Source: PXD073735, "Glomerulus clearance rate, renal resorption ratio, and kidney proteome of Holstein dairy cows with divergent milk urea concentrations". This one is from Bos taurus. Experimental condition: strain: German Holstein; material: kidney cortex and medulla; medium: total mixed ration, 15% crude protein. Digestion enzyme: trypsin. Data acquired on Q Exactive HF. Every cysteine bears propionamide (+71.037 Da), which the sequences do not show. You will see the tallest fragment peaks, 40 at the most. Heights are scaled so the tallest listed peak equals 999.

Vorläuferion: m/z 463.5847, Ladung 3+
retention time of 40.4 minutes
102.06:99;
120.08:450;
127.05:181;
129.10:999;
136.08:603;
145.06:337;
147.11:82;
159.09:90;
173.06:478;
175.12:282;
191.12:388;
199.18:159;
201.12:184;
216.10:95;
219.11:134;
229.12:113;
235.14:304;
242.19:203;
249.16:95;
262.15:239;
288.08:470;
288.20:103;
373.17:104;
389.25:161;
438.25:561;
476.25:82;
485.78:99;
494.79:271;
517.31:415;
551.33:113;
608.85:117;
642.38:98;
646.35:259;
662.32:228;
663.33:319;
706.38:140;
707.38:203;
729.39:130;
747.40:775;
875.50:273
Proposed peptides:
1. DGDIIKTEGATLR (99%)
Modified residues: none; Calculated mass: 1387.7307 Da; Precursor mass error: +1.1 ppm; Intensity explained: 52%; Bond coverage: 10 of 12; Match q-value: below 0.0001; Measured neutral mass: 1387.732 Da; Order taken from the database: D1-G2, G9-A10
Assigned peaks:
imm. E 102.06
a2 145.06
b2 173.06
y1 175.12
internal DI-CO 201.12
internal DI 229.12
internal IK 242.19
b3 288.08
y2 288.20
y3 389.25
y8 2+ 438.25
y9-H2O 2+ 485.78
y9 2+ 494.79
y5 517.31
y10 2+ 551.33
y11 2+ 608.85
y6 646.35
y7-H2O 729.39
y7 747.40
y8 875.50